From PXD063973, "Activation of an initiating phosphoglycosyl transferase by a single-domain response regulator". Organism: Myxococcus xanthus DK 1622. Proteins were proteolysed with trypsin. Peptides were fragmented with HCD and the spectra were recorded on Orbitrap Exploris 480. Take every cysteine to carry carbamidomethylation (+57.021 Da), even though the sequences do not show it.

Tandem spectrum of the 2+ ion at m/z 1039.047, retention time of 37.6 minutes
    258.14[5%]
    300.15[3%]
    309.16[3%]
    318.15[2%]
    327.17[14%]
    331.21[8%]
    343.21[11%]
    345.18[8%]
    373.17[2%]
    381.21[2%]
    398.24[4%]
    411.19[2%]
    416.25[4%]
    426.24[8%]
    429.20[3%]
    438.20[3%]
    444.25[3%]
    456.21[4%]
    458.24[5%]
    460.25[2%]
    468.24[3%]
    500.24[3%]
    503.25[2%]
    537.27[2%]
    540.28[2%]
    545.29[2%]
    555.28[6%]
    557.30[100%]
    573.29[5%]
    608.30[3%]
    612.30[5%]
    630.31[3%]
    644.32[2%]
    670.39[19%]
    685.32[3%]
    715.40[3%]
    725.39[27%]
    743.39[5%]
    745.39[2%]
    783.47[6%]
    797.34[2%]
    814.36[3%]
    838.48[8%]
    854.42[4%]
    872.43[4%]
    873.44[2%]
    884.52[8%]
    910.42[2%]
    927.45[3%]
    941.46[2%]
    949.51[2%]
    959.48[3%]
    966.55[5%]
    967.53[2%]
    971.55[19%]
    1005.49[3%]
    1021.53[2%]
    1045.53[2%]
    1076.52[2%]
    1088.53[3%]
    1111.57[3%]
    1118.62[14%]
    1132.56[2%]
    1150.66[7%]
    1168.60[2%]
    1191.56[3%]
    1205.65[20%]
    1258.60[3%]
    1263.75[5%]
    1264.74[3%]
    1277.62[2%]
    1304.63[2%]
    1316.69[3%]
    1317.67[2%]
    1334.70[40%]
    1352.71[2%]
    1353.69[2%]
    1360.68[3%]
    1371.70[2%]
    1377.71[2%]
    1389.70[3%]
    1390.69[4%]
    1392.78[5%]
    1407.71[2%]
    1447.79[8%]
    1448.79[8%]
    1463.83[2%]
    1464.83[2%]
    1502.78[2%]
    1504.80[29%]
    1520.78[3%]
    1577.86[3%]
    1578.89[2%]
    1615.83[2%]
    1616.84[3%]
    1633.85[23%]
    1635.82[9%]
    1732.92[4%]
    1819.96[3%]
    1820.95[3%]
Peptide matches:
1. TGVSVEGIESFSTLIPEGVR [99%]
Mods: none
Molecular formula: C91H149N23O32
Share of listed intensity explained: 73%
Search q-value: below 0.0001
Protein's organism: Myxococcus xanthus
Measured neutral mass: 2076.079 Da
Annotated peaks: 258.14 -> b3; 327.17 -> b4-H2O; 331.21 -> y3; 345.18 -> b4; 373.17 -> SVEG internal; 416.25 -> a5; 426.24 -> b5-H2O; 444.25 -> b5; 460.25 -> y4; 540.28 -> y5-NH3; 545.29 -> a6; 555.28 -> b6-H2O; 557.30 -> y5; 573.29 -> b6; 612.30 -> b7-H2O; 630.31 -> b7; 670.39 -> y6; 715.40 -> a8; 725.39 -> b8-H2O; 743.39 -> b8; 783.47 -> y7; 854.42 -> b9-H2O; 884.52 -> y8; 941.46 -> b10-H2O; 959.48 -> b10; 971.55 -> y9; 1088.53 -> b11-H2O; 1118.62 -> y10; 1205.65 -> y11; 1316.69 -> y12-H2O; 1317.67 -> y12-NH3; 1334.70 -> y12; 1389.70 -> b14-H2O; 1390.69 -> b14-H2O 13C; 1407.71 -> b14; 1447.79 -> y13; 1448.79 -> y13 13C; 1502.78 -> b15-H2O; 1504.80 -> y14; 1520.78 -> b15; 1615.83 -> y15-H2O; 1616.84 -> y15-NH3; 1633.85 -> y15; 1732.92 -> y16; 1819.96 -> y17; 1820.95 -> y17 13C
Probably mixed in: DIAEANAELLAQLPGIDPAR [z=2] - 300.15 -> b3; 343.21 -> y3; 429.20 -> b4; 458.24 -> y4; 685.32 -> b7; 814.36 -> b8; 838.48 -> y8; 927.45 -> b9; 1111.57 -> b11; 1150.66 -> y11; 1263.75 -> y12; 1352.71 -> b13; 1392.78 -> y13; 1463.83 -> y14; 1577.86 -> y15